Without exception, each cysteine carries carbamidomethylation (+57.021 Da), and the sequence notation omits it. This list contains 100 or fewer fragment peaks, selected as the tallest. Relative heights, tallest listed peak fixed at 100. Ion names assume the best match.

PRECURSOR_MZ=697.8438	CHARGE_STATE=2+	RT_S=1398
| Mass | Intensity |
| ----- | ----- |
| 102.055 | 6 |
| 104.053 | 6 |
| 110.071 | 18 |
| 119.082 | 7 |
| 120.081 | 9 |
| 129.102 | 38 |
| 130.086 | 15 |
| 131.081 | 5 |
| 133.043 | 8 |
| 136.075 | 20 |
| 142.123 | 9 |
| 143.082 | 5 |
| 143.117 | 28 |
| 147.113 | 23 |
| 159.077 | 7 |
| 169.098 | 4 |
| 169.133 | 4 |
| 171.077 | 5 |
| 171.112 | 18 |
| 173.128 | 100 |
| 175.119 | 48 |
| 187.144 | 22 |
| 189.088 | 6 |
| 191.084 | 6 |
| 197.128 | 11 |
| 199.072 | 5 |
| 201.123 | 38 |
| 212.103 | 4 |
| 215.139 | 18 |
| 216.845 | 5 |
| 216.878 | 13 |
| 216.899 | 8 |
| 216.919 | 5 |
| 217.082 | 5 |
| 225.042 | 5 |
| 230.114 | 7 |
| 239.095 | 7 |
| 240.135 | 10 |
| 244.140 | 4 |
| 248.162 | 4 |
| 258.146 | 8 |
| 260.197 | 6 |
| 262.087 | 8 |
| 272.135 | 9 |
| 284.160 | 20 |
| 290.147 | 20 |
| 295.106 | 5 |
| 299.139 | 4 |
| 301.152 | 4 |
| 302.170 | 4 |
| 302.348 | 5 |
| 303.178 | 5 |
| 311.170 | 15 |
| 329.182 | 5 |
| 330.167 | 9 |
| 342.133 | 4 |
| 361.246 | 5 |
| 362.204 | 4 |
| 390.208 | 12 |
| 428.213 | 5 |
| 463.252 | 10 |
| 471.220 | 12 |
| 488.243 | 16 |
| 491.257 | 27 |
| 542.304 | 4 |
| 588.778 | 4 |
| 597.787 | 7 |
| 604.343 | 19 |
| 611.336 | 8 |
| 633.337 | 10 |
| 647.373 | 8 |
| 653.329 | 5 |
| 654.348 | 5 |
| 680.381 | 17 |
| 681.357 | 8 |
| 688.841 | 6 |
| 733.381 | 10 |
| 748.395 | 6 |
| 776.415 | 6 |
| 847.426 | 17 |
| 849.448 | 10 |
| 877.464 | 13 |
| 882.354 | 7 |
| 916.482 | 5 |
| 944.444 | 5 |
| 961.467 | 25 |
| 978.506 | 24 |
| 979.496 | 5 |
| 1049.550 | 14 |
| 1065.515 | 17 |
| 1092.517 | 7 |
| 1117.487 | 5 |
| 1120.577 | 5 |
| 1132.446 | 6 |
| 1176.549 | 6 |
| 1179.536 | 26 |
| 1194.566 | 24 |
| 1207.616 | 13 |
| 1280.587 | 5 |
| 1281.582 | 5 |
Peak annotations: 147.11 [y1 +K]; 260.20 [y2 +L]; 361.25 [y3 +T]; 611.34 [y5 +SY]; 748.40 [y6 +H]; 849.45 [y7 +T]; 1065.52 [y9 +SE]; 1194.57 [y10 +E]; 597.79 [y10++]; 201.12 [b2 +SI]; 330.17 [b3 +E]; 129.10 [y1-H2O]; 130.09 [y1-NH3]; 961.47 [y8-NH3]; 1176.55 [y10-H2O]; 588.78 [y10-H2O++]; 1117.49 [b10-H2O]; 173.13 [a2]; 302.17 [a3]; 688.84 [precursor-H2O++]; 102.06 [immonium E]; 110.07 [immonium H]; 136.08 [immonium Y]
Candidate sequences:
1) SIESETHSYTLK | very strong
PTMs: none
Calculated mass: 1393.6725 Da
Precursor error: +0.4 ppm
Share of listed intensity explained: 35%
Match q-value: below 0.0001
Order not shown by the fragments: S1-I2, S4-E5, S8-Y9
Likely interfering peptide: ITSMNNELTSQR, charge 2, m/z 697.34; its peaks: 175.12 [y1]; 215.14 [b2]; 303.18 [y2]; 390.21 [y3]; 491.26 [y4]; 604.34 [y5]; 733.38 [y6]; 847.43 [y7]; 1092.52 [y9]; 1179.54 [y10]; 1280.59 [y11]

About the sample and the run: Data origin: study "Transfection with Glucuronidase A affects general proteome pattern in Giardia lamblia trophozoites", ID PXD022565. Species sampled: Giardia duodenalis assemblage B. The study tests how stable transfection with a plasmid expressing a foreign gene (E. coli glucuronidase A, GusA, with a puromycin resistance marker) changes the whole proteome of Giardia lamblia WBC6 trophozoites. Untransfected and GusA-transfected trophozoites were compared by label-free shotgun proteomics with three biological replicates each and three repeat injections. Conditions of this sample: strain: WBC6; material: trophozoites; genotype: wild type (untransfected); medium: modified TYI-S-33. The proteins had been digested by trypsin. MS/MS on Q Exactive HF, fragmentation by HCD.